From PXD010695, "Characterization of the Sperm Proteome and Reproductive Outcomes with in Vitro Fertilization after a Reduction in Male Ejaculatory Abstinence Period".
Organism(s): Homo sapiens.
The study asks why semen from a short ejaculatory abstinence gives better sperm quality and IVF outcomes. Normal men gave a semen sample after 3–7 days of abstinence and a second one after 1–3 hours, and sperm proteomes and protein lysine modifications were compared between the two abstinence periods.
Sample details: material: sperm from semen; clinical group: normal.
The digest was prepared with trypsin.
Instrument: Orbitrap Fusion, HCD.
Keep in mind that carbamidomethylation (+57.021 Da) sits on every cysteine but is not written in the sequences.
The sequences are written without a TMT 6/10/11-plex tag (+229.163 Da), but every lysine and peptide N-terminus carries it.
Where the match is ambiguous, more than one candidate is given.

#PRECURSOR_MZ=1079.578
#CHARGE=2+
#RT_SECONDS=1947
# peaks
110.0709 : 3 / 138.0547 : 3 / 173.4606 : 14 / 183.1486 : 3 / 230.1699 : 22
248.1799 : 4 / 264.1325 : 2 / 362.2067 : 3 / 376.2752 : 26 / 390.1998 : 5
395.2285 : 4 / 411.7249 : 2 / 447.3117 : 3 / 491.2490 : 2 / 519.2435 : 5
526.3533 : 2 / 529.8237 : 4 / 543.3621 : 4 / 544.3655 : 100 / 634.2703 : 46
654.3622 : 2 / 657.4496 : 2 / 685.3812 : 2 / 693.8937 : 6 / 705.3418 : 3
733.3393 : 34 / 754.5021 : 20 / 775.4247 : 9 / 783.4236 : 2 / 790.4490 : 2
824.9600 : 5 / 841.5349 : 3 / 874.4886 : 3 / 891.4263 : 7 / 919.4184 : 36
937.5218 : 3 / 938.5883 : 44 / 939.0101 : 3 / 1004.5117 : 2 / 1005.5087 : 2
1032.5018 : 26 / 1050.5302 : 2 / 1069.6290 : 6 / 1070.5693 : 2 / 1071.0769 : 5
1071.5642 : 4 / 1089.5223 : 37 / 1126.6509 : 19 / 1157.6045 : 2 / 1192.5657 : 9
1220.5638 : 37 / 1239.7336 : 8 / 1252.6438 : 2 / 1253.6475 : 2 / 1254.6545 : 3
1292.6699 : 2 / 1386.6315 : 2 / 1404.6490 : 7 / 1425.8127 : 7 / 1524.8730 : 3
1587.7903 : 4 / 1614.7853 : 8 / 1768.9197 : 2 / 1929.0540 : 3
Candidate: CEDVWLGMPSPIPAK [secure, 99%]
Modifications: only the fixed ones
Chemical formula: C92[13C]8H158N20[15N]2O26S2
Calculated monoisotopic mass: 2157.1368 Da
Bonds covered: 14 of 14
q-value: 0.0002
Protein: EF-hand domain-containing family member C2 (EFHC2, Q5JST6)
Protein's organism: Homo sapiens
Precursor neutral mass: 2157.141 Da
Residues the ladder does not order: none
Peak assignments: whole tag at 230.1699, a1 at 362.2067, y1 at 376.2752, b1 at 390.1998, internal PSPI at 395.2285, y2 at 447.3117, a2 at 491.2490, b2 at 519.2435, y3-H2O at 526.3533, y3 at 544.3655, b3 at 634.2703, y4 at 657.4496, a4 at 705.3418, b4 at 733.3393, y5 at 754.5021, y6 at 841.5349, a5 at 891.4263, b5 at 919.4184, y7 at 938.5883, a6 at 1004.5117, a6 isotope at 1005.5087, b6 at 1032.5018, y8 at 1069.6290, precursor-H2O++ at 1070.5693, precursor-H2O++ isotope at 1071.0769, b7 at 1089.5223, y9 at 1126.6509, a8 at 1192.5657, b8 at 1220.5638, y10 at 1239.7336, b10-H2O at 1386.6315, b10 at 1404.6490, y11 at 1425.8127, y12 at 1524.8730, b12 at 1614.7853